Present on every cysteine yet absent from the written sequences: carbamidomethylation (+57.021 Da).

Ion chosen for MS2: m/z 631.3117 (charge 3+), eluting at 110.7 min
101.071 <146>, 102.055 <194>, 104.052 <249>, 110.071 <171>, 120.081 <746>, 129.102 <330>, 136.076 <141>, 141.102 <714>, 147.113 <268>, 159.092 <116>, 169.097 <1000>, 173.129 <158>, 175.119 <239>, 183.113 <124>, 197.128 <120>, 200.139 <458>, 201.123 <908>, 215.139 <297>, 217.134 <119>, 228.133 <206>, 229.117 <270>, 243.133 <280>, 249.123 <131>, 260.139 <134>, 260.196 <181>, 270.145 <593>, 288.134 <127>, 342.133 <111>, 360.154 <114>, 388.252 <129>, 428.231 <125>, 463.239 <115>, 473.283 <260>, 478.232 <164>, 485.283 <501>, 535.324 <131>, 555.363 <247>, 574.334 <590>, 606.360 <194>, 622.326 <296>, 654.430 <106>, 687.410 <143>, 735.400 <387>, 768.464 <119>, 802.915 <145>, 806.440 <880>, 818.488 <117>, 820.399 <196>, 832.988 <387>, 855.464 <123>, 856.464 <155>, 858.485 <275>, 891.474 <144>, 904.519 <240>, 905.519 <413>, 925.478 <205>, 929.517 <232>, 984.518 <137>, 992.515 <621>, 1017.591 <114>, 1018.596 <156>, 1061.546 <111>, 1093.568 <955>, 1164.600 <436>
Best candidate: DLTDSVNSMAGNLTAQVR
Match probability: 90%
Close rivals: nothing close
PTMs: none | Calculated monoisotopic mass: 1890.9105 Da | Mass error: +1.4 ppm | Bond coverage: 7 of 17 | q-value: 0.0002
Annotation:
101.071 <146> <Q immonium>, 102.055 <194> <?>, 104.052 <249> <M immonium>, 110.071 <171> <?>, 120.081 <746> <?>, 129.102 <330> <?>, 136.076 <141> <?>, 141.102 <714> <?>, 147.113 <268> <?>, 159.092 <116> <?>, 169.097 <1000> <?>, 173.129 <158> <?>, 175.119 <239> <y1>, 183.113 <124> <?>, 197.128 <120> <?>, 200.139 <458> <?>, 201.123 <908> <a2>, 215.139 <297> <?>, 217.134 <119> <?>, 228.133 <206> <?>, 229.117 <270> <b2>, 243.133 <280> <?>, 249.123 <131> <?>, 260.139 <134> <?>, 260.196 <181> <?>, 270.145 <593> <?>, 288.134 <127> <?>, 342.133 <111> <?>, 360.154 <114> <?>, 388.252 <129> <?>, 428.231 <125> <?>, 463.239 <115> <?>, 473.283 <260> <y4>, 478.232 <164> <?>, 485.283 <501> <?>, 535.324 <131> <?>, 555.363 <247> <?>, 574.334 <590> <y5>, 606.360 <194> <?>, 622.326 <296> <y12-18^2>, 654.430 <106> <?>, 687.410 <143> <y6>, 735.400 <387> <?>, 768.464 <119> <?>, 802.915 <145> <?>, 806.440 <880> <?>, 818.488 <117> <?>, 820.399 <196> <?>, 832.988 <387> <?>, 855.464 <123> <?>, 856.464 <155> <?>, 858.485 <275> <y8>, 891.474 <144> <?>, 904.519 <240> <?>, 905.519 <413> <?>, 925.478 <205> <?>, 929.517 <232> <y9>, 984.518 <137> <?>, 992.515 <621> <?>, 1017.591 <114> <?>, 1018.596 <156> <?>, 1061.546 <111> <?>, 1093.568 <955> <?>, 1164.600 <436> <?>

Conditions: The enzyme used for digestion was trypsin. For these measurements the instrument was Orbitrap Exploris 480 and fragmentation was done by HCD.